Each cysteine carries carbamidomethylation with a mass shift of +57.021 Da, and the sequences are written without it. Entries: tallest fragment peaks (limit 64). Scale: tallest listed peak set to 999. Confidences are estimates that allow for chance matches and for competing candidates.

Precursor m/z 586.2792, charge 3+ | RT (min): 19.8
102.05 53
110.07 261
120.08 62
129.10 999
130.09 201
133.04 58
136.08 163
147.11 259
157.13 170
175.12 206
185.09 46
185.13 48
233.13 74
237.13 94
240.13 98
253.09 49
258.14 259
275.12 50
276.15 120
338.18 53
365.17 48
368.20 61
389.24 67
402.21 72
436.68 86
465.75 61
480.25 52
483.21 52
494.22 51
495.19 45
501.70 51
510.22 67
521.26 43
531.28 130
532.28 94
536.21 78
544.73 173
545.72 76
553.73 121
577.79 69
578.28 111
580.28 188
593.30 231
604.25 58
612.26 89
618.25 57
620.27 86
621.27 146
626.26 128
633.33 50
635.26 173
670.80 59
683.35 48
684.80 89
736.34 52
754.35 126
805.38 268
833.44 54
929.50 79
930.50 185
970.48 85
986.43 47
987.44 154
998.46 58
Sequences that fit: {"KGCHHHDFSYVIEK": "99%"}
Chemical formula: C78H113N23O22S
Calculated mass: 1755.8151 Da
Matched intensity: 47%
Cleavages seen: 9 of 13
Precursor neutral mass: 1755.816 Da
Order not fixed by the main ion series: K1-H4, H6-D7
Ion assignments:
  147.11 y1
  276.15 y2
  389.24 y3
  483.21 b4
  620.27 b5
  436.68 b7²⁺
  510.22 b8²⁺
  553.73 b9²⁺
  635.26 b10²⁺
  684.80 b11²⁺
  129.10 y1-H2O
  130.09 y1-NH3
  258.14 y2-H2O
  501.70 b8-NH3²⁺
  544.73 b9-H2O²⁺
  626.26 b10-H2O²⁺
  102.05 imm. E
  110.07 imm. H
  120.08 imm. F
  133.04 imm. C(cam)
  136.08 imm. Y

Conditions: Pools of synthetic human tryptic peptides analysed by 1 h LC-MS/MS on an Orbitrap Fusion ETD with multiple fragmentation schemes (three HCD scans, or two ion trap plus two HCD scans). Conditions of this sample: run type: standard. Ions fragmented via HCD. These are synthetic peptides, not a digest.